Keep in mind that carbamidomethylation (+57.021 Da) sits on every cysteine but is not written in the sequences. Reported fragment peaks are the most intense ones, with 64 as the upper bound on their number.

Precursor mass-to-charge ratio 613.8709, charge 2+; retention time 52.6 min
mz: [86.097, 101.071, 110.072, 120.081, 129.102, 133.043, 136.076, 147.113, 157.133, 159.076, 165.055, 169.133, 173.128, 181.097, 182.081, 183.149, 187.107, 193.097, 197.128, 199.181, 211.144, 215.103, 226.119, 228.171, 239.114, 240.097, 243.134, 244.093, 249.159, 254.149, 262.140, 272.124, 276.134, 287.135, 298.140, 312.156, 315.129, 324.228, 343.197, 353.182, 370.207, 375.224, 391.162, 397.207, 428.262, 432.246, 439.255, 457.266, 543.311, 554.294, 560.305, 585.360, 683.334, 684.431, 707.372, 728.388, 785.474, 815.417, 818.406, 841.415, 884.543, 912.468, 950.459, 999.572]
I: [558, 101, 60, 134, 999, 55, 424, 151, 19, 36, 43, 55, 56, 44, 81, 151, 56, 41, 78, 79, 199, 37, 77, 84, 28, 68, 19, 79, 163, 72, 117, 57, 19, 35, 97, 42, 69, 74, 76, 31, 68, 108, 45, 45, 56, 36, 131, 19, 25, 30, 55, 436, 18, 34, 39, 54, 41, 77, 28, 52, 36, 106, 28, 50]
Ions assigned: imm L/I = 86.097; y1-H2O = 129.102; y1 = 147.113; b2-NH3 = 211.144; b2 = 228.171; y2 = 262.140; internal-PLL = 324.228; b3 = 343.197; y3 = 375.224; internal-PLLD = 439.255; b5 = 543.311; y5 = 585.360; y6 = 684.431; y7 = 785.474; y8 = 884.543; y9 = 999.572
Best match: VKDVTVPLLDK
Estimated confidence: confident, 99%
Formula: C56H99N13O17
Precursor error: -0.8 ppm
Backbone bonds with an ion: 8 of 10
Organism: Saccharomyces cerevisiae
Precursor neutral mass: 1225.727 Da
Residues the ladder does not order: V1-K2, P7-L8

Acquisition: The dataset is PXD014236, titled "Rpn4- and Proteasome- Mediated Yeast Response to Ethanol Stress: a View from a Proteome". Sample from Saccharomyces cerevisiae. Recorded for this sample: medium: YPD. Enzymatic digestion was performed using trypsin. MS instrument: Q Exactive HF.